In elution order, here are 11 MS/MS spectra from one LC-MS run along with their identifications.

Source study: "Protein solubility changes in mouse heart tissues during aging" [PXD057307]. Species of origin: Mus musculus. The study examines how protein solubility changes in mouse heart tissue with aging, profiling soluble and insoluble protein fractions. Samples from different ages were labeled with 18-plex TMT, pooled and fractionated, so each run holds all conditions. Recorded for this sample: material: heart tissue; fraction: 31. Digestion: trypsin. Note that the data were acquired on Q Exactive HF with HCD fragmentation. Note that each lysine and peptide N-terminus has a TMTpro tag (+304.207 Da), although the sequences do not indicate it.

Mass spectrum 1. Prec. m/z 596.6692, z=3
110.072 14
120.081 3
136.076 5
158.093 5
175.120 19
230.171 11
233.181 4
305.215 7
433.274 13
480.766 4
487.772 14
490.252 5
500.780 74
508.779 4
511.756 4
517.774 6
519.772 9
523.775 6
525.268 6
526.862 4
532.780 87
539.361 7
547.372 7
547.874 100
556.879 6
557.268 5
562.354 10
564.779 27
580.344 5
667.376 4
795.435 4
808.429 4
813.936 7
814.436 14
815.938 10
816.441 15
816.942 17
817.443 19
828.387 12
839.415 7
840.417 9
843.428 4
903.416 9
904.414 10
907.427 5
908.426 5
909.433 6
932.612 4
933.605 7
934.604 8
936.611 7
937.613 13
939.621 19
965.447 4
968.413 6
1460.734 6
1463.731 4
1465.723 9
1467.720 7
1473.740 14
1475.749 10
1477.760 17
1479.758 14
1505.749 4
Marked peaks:
m/z 175.120: y1
m/z 433.274: b1
m/z 580.344: b2
m/z 667.376: b3
m/z 795.435: b4
m/z 158.093: y1-NH3
m/z 120.081: F immonium
m/z 305.215: whole tag
Candidates: {"QFSQQEEKR": "90%"}
Mods: only the fixed ones
Chemical formula: C65[13C]14H128N18[15N]4O24
Backbone bonds with an ion: 5 of 8
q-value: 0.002

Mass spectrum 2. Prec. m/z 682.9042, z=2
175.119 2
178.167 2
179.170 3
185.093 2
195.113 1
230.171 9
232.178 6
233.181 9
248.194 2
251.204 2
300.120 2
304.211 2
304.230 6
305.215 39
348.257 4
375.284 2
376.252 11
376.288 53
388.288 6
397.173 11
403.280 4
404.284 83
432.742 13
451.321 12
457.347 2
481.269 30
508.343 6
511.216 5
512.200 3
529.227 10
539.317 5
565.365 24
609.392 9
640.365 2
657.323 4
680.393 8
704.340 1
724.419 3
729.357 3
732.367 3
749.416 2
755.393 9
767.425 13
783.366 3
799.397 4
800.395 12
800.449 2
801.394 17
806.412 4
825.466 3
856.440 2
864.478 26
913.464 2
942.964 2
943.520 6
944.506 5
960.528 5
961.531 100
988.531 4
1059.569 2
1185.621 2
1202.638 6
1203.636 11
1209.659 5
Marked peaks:
m/z 451.321: y1
m/z 565.365: y2
m/z 680.393: y3
m/z 767.425: y4
m/z 864.478: y5
m/z 432.742: y5²⁺
m/z 961.531: y6
m/z 481.269: y6²⁺
m/z 404.284: b1
m/z 800.449: b5
m/z 749.416: y4-H2O
m/z 943.520: y6-H2O
m/z 944.506: y6-NH3
m/z 376.288: a1
m/z 185.093: internal-PS
m/z 195.113: internal-PP
m/z 300.120: internal-PSD
m/z 397.173: internal-PPSD
m/z 511.216: internal-PPSDN
m/z 305.215: whole tag
Candidates: {"VPPSDNK": "90%"}
Mods: only the fixed ones
Chemical formula: C48[13C]14H103N11[15N]4O18
Backbone bonds with an ion: 6 of 6
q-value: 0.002

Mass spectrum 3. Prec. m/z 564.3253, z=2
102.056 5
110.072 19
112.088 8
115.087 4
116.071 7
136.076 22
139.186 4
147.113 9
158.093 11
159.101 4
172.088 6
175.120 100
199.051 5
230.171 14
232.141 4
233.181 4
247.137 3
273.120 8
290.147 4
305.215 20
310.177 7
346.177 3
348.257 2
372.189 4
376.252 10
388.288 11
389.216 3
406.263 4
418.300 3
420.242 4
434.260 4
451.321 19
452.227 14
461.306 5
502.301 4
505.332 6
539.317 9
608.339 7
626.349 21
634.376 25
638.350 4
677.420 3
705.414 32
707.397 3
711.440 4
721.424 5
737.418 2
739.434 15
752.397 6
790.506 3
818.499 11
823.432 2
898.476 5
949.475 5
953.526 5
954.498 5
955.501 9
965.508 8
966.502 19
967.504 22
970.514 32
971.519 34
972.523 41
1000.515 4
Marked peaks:
m/z 175.120: y1
m/z 290.147: y2
m/z 389.216: y3
m/z 502.301: y4
m/z 752.397: y6
m/z 376.252: b1
m/z 539.317: b2
m/z 626.349: b3
m/z 739.434: b4
m/z 953.526: b6
m/z 158.093: y1-NH3
m/z 273.120: y2-NH3
m/z 372.189: y3-NH3
m/z 608.339: b3-H2O
m/z 721.424: b4-H2O
m/z 348.257: a1
m/z 711.440: a4
m/z 112.088: R-NH3 immonium
m/z 136.076: Y immonium
m/z 305.215: whole tag
Candidates: {"AYSLVDR": "99%"}
Mods: only the fixed ones
Chemical formula: C44[13C]7H83N11[15N]2O15
Backbone bonds with an ion: 6 of 6
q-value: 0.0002

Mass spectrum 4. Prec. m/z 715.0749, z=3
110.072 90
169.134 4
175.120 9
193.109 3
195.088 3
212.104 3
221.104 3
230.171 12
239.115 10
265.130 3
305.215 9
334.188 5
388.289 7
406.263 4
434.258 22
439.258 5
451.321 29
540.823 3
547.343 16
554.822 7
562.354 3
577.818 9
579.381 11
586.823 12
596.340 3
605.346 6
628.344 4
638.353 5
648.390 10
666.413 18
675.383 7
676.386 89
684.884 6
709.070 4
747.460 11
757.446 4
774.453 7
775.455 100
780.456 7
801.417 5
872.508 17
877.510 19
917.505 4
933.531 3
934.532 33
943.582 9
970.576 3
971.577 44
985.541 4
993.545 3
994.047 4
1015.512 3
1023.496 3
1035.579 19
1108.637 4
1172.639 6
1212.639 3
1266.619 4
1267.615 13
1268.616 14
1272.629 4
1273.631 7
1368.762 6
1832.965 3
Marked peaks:
m/z 451.321: y1
m/z 579.381: y2
m/z 666.413: y3
m/z 780.456: y4
m/z 877.510: y5
m/z 439.258: y5²⁺
m/z 934.532: y6
m/z 1035.579: y7
m/z 1172.639: y8
m/z 586.823: y8²⁺
m/z 1368.762: y10
m/z 684.884: y10²⁺
m/z 434.258: b1
m/z 547.343: b2
m/z 676.386: b3
m/z 775.455: b4
m/z 872.508: b5
m/z 971.577: b6
m/z 1108.637: b7
m/z 554.822: b7²⁺
m/z 605.346: b8²⁺
m/z 562.354: y2-NH3
m/z 917.505: y6-NH3
m/z 577.818: y8-H2O²⁺
m/z 757.446: b4-H2O
m/z 596.340: b8-H2O²⁺
m/z 406.263: a1
m/z 648.390: a3
m/z 747.460: a4
m/z 943.582: a6
m/z 709.070: parent-H2O³⁺
m/z 212.104: internal-PN
m/z 221.104: internal-HT-H2O
m/z 239.115: internal-HT
m/z 334.188: internal-PVH
m/z 110.072: H immonium
m/z 305.215: whole tag
Candidates: {"ELEVPVHTGPNSQK": "99%"}
Mods: only the fixed ones
Chemical formula: C82[13C]14H157N21[15N]4O29
Backbone bonds with an ion: 13 of 13
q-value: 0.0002

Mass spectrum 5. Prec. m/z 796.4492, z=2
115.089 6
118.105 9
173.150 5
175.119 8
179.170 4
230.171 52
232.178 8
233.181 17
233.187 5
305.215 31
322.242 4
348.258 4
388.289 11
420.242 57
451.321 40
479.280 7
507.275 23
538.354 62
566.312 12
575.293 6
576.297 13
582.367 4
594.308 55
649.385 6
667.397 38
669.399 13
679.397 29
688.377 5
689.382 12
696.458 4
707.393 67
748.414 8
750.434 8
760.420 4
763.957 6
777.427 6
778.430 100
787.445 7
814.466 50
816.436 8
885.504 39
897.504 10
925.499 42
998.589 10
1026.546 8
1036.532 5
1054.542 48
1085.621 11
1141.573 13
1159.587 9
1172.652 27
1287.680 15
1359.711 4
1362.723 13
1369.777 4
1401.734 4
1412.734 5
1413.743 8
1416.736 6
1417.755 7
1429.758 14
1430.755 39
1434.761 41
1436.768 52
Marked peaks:
m/z 451.321: y1
m/z 538.354: y2
m/z 667.397: y3
m/z 814.466: y4
m/z 885.504: y5
m/z 998.589: y6
m/z 1085.621: y7
m/z 1172.652: y8
m/z 420.242: b1
m/z 507.275: b2
m/z 594.308: b3
m/z 707.393: b4
m/z 778.430: b5
m/z 925.499: b6
m/z 1054.542: b7
m/z 1141.573: b8
m/z 649.385: y3-H2O
m/z 576.297: b3-H2O
m/z 689.382: b4-H2O
m/z 760.420: b5-H2O
m/z 1036.532: b7-H2O
m/z 479.280: a2
m/z 566.312: a3
m/z 679.397: a4
m/z 750.434: a5
m/z 897.504: a6
m/z 1026.546: a7
m/z 787.445: parent-H2O²⁺
m/z 305.215: whole tag
Candidates: {"DSSLAFESK": "99%"}
Mods: only the fixed ones
Chemical formula: C58[13C]14H116N12[15N]4O23
Backbone bonds with an ion: 8 of 8
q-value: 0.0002

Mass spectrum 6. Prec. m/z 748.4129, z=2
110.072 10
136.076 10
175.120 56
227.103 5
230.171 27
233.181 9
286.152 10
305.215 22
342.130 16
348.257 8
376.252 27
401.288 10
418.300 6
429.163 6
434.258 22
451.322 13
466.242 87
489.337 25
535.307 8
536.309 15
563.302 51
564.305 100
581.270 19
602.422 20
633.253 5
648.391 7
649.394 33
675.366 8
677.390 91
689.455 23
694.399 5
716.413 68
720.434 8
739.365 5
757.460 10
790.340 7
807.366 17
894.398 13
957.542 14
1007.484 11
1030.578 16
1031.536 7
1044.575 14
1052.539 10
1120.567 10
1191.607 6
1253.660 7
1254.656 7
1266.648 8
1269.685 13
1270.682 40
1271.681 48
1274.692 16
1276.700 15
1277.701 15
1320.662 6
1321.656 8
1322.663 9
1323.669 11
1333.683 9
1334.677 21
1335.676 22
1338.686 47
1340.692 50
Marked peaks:
m/z 175.120: y1
m/z 466.242: y3
m/z 581.270: y4
m/z 807.366: y6
m/z 894.398: y7
m/z 1007.484: y8
m/z 1120.567: y9
m/z 376.252: b1
m/z 489.337: b2
m/z 602.422: b3
m/z 689.455: b4
m/z 1030.578: b7
m/z 286.152: y2-NH3
m/z 790.340: y6-NH3
m/z 348.257: a1
m/z 342.130: internal-PED
m/z 429.163: internal-SPED
m/z 633.253: internal-PEDYQ
m/z 136.076: Y immonium
m/z 305.215: whole tag
Candidates: {"ALLSPEDYQR": "99%"}
Mods: only the fixed ones
Chemical formula: C60[13C]7H107N15[15N]2O21
Backbone bonds with an ion: 7 of 9
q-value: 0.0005
Probably mixed in: M[Oxidation]SAEINEIIR, charge 2, m/z 748.41; its peaks: y3 401.288, b4 739.365, y6 757.460, y8 957.542, y9 1044.575

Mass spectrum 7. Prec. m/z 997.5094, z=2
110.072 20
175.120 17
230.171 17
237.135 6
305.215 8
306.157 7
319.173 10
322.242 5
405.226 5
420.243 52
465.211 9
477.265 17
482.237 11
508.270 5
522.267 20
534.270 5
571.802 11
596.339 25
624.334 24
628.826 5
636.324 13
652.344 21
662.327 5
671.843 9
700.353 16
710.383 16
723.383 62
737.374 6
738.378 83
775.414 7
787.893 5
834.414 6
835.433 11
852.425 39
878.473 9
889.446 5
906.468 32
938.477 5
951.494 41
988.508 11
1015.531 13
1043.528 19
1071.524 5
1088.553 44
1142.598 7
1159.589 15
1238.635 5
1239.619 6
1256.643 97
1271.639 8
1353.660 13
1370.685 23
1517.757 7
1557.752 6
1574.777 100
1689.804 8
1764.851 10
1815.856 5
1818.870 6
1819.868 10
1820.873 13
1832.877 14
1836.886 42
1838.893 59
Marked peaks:
m/z 175.120: y1
m/z 319.173: y3
m/z 482.237: y4
m/z 652.344: y6
m/z 723.383: y7
m/z 852.425: y8
m/z 951.494: y9
m/z 1088.553: y10
m/z 1159.589: y11
m/z 1256.643: y12
m/z 628.826: y12²⁺
m/z 1370.685: y13
m/z 1517.757: y14
m/z 1574.777: y15
m/z 787.893: y15²⁺
m/z 420.243: b1
m/z 477.265: b2
m/z 624.334: b3
m/z 738.378: b4
m/z 835.433: b5
m/z 906.468: b6
m/z 1043.528: b7
m/z 1142.598: b8
m/z 571.802: b8²⁺
m/z 1271.639: b9
m/z 636.324: b9²⁺
m/z 671.843: b10²⁺
m/z 700.353: b11²⁺
m/z 465.211: y4-NH3
m/z 834.414: y8-H2O
m/z 1071.524: y10-NH3
m/z 1238.635: y12-H2O
m/z 1239.619: y12-NH3
m/z 1353.660: y13-NH3
m/z 1557.752: y15-NH3
m/z 889.446: b6-NH3
m/z 596.339: a3
m/z 710.383: a4
m/z 878.473: a6
m/z 1015.531: a7
m/z 988.508: parent-H2O²⁺
m/z 237.135: internal-HV
m/z 306.157: internal-PAH
m/z 405.226: internal-PAHV
m/z 534.270: internal-PAHVE
m/z 110.072: H immonium
m/z 305.215: whole tag
Candidates: {"DGFNPAHVEAGLYGSR": "99%"}
Mods: only the fixed ones
Chemical formula: C82[13C]7H133N23[15N]2O27
Backbone bonds with an ion: 14 of 15
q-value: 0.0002

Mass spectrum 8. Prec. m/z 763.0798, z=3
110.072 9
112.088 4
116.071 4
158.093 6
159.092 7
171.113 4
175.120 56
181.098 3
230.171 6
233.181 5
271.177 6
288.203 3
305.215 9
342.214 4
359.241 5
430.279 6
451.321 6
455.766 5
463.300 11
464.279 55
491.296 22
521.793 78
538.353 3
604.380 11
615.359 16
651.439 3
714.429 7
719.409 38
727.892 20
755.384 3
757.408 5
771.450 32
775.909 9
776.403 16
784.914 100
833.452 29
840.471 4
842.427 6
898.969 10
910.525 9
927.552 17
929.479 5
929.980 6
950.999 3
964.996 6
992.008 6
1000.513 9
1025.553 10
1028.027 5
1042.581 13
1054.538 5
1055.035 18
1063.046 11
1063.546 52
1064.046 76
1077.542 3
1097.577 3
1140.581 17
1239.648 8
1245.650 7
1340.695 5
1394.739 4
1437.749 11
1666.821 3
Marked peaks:
m/z 175.120: y1
m/z 288.203: y2
m/z 359.241: y3
m/z 430.279: y4
m/z 615.359: y6
m/z 714.429: y7
m/z 771.450: y8
m/z 927.552: y9
m/z 464.279: y9²⁺
m/z 1042.581: y10
m/z 521.793: y10²⁺
m/z 727.892: y14²⁺
m/z 784.914: y15²⁺
m/z 842.427: y16²⁺
m/z 898.969: y17²⁺
m/z 491.296: b1
m/z 604.380: b2
m/z 719.409: b3
m/z 833.452: b4
m/z 1245.650: b8
m/z 929.479: b14²⁺
m/z 964.996: b15²⁺
m/z 1000.513: b16²⁺
m/z 158.093: y1-NH3
m/z 271.177: y2-NH3
m/z 342.214: y3-NH3
m/z 910.525: y9-NH3
m/z 455.766: y9-NH3²⁺
m/z 1025.553: y10-NH3
m/z 1140.581: y11-NH3
m/z 1239.648: y12-NH3
m/z 1340.695: y13-NH3
m/z 1437.749: y14-NH3
m/z 775.909: y15-H2O²⁺
m/z 776.403: y15-NH3²⁺
m/z 1666.821: y16-NH3
m/z 992.008: b16-NH3²⁺
m/z 463.300: a1
m/z 757.408: parent-NH3³⁺
m/z 112.088: R-NH3 immonium
m/z 159.092: W immonium
m/z 305.215: whole tag
m/z 929.980: b14²⁺ iso1
Candidates: {"WIDNPTVDDRGVGQAAIR": "99%"}
Mods: only the fixed ones
Chemical formula: C93[13C]7H160N28[15N]2O31
Backbone bonds with an ion: 13 of 17
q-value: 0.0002

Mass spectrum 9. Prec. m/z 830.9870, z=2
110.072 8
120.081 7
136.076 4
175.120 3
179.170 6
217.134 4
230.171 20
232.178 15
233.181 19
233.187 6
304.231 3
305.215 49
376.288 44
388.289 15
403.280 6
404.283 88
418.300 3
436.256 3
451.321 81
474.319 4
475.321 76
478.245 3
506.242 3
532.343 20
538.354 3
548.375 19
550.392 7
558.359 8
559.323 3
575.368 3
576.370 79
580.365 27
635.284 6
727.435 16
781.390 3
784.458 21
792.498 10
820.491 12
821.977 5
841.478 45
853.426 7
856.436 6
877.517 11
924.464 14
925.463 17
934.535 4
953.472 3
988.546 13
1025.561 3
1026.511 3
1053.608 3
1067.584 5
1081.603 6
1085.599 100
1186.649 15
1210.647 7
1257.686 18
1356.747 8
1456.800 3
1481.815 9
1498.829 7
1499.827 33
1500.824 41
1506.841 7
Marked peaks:
m/z 451.321: y1
m/z 580.365: y2
m/z 727.435: y3
m/z 784.458: y4
m/z 841.478: y5
m/z 988.546: y6
m/z 1085.599: y7
m/z 1186.649: y8
m/z 1257.686: y9
m/z 404.283: b1
m/z 475.321: b2
m/z 576.370: b3
m/z 820.491: b5
m/z 877.517: b6
m/z 934.535: b7
m/z 1081.603: b8
m/z 1210.647: b9
m/z 1067.584: y7-H2O
m/z 558.359: b3-H2O
m/z 376.288: a1
m/z 548.375: a3
m/z 792.498: a5
m/z 1053.608: a8
m/z 821.977: parent-H2O²⁺
m/z 506.242: internal-PFGGF
m/z 635.284: internal-PFGGFE
m/z 120.081: F immonium
m/z 305.215: whole tag
Candidates: {"VATPFGGFEK": "99%"}
Mods: only the fixed ones
Chemical formula: C66[13C]14H123N13[15N]4O20
Backbone bonds with an ion: 9 of 9
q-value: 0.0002

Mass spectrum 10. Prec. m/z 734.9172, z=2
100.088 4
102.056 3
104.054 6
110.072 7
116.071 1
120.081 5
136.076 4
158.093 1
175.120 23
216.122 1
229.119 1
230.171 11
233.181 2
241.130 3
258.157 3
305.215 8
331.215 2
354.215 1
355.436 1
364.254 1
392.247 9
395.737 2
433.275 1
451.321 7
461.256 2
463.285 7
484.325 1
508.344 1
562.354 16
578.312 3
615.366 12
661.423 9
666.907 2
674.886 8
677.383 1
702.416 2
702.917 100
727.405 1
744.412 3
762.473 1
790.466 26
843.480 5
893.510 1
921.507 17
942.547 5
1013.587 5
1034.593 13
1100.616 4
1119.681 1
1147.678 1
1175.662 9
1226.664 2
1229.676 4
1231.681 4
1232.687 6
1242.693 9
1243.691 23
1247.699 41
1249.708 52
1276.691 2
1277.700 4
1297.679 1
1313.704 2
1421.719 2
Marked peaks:
m/z 175.120: y1
m/z 392.247: b1
m/z 463.285: b2
m/z 562.354: b3
m/z 661.423: b4
m/z 790.466: b5
m/z 921.507: b6
m/z 1034.593: b7
m/z 1147.678: b8
m/z 158.093: y1-NH3
m/z 258.157: y2-CH4SO
m/z 484.325: y4-CH4SO
m/z 615.366: y5-CH4SO
m/z 744.412: y6-CH4SO
m/z 843.480: y7-CH4SO
m/z 942.547: y8-CH4SO
m/z 1013.587: y9-CH4SO
m/z 1276.691: b9-H2O
m/z 364.254: a1
m/z 762.473: a5
m/z 893.510: a6
m/z 1119.681: a8
m/z 702.917: parent-CH4SO²⁺
m/z 102.056: E immonium
m/z 104.054: M immonium
m/z 305.215: whole tag
Candidates: {"SAVVEMLIM[Oxidation]R": "99%"}
Mods: oxidation on M9
Chemical formula: C57[13C]7H114N14[15N]2O18S2
Backbone bonds with an ion: 9 of 9
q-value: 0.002

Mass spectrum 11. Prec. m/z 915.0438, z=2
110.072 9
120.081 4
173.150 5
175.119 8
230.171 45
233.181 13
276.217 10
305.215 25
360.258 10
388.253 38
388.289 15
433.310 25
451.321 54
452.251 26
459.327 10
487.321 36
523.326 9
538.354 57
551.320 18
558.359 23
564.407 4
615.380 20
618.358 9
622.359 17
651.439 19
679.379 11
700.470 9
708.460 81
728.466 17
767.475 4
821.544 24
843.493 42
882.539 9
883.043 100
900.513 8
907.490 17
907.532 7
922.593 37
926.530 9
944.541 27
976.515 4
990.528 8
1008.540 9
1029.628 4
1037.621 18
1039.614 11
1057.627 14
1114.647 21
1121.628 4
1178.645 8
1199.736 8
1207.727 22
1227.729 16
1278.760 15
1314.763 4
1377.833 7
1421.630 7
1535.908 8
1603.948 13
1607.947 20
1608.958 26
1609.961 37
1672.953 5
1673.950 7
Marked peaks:
m/z 451.321: y1
m/z 538.354: y2
m/z 651.439: y3
m/z 708.460: y4
m/z 821.544: y5
m/z 922.593: y6
m/z 1037.621: y7
m/z 1207.727: y9
m/z 1278.760: y10
m/z 1377.833: y11
m/z 452.251: b1
m/z 551.320: b2
m/z 622.359: b3
m/z 679.379: b4
m/z 907.490: b6
m/z 1008.540: b7
m/z 1121.628: b8
m/z 1178.645: b9
m/z 433.310: y1-H2O
m/z 487.321: b2-CH4SO
m/z 558.359: b3-CH4SO
m/z 615.380: b4-CH4SO
m/z 728.466: b5-CH4SO
m/z 843.493: b6-CH4SO
m/z 944.541: b7-CH4SO
m/z 990.528: b7-H2O
m/z 1057.627: b8-CH4SO
m/z 1114.647: b9-CH4SO
m/z 1227.729: b10-CH4SO
m/z 1314.763: b11-CH4SO
m/z 523.326: a2
m/z 883.043: parent-CH4SO²⁺
m/z 305.215: whole tag
Candidates: {"M[Oxidation]VAGLDTIGLSK": "99%"}
Mods: oxidation on M1
Chemical formula: C68[13C]14H143N15[15N]4O24S
Backbone bonds with an ion: 11 of 11
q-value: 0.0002